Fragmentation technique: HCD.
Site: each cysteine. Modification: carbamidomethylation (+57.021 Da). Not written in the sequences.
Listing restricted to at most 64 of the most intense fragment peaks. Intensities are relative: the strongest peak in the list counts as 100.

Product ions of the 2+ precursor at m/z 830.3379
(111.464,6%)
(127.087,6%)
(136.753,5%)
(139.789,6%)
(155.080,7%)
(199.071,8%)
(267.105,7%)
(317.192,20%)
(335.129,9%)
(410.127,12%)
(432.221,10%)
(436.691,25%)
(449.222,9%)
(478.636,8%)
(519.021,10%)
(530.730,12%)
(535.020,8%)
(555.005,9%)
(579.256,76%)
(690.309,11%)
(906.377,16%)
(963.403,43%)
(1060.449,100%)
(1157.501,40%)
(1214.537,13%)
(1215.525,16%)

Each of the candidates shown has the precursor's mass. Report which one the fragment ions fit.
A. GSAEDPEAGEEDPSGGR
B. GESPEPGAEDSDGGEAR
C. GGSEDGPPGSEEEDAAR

The answer is C.

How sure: firm
Fragment ions:
- internal-GP-CO, 127.09
- internal-GP, 155.08
- y3, 317.19
- y4, 432.22
- y10++, 530.73
- y11++, 579.26
- y6, 690.31
- y8, 906.38
- y9, 963.40
- y10, 1060.45
- y11, 1157.50
- y12, 1214.54